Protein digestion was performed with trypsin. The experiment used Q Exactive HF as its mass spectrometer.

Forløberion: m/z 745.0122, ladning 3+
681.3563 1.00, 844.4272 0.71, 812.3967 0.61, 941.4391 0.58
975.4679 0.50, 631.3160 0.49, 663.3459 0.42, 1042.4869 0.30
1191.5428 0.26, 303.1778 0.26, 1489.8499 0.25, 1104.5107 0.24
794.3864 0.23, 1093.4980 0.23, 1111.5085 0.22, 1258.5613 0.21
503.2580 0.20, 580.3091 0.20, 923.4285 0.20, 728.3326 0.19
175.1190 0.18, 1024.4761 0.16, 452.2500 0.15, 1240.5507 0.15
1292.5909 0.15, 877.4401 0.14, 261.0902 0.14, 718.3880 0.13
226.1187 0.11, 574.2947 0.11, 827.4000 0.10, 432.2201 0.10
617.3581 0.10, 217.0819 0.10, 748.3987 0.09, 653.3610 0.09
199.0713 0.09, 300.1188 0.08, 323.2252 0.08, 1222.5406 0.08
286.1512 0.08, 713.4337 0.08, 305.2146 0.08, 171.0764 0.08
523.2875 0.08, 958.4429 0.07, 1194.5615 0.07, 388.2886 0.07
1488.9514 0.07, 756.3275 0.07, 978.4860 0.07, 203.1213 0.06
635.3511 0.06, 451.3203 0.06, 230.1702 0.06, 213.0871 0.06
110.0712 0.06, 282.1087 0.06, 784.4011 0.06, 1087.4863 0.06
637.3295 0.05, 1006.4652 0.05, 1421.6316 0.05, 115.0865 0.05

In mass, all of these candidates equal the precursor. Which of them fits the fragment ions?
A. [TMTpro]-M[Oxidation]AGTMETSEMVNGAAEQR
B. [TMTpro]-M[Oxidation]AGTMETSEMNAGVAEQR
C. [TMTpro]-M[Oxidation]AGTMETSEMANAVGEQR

Selected: A, [TMTpro]-M[Oxidation]AGTMETSEMVNGAAEQR.

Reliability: 0.99
Fragment assignments:
175.1190: y1
303.1778: y2
432.2201: y3
503.2580: y4
574.2947: y5
631.3160: y6
844.4272: y8
975.4679: y9
1104.5107: y10
1191.5428: y11
1292.5909: y12
1421.6316: y13
452.2500: b1
523.2875: b2
580.3091: b3
681.3563: b4
812.3967: b5
941.4391: b6
1042.4869: b7
1258.5613: b9
286.1512: y2-NH3
728.3326: y7-NH3
827.4000: y8-NH3
958.4429: y9-NH3
1087.4863: y10-NH3
617.3581: b4-CH4SO
663.3459: b4-H2O
748.3987: b5-CH4SO
794.3864: b5-H2O
877.4401: b6-CH4SO
923.4285: b6-H2O
978.4860: b7-CH4SO
1024.4761: b7-H2O
1111.5085: b8-H2O
1194.5615: b9-CH4SO
1240.5507: b9-H2O
653.3610: a4
784.4011: a5
199.0713: SE-H2O internal
217.0819: SE internal
261.0902: ME internal
305.2146: cleaved tag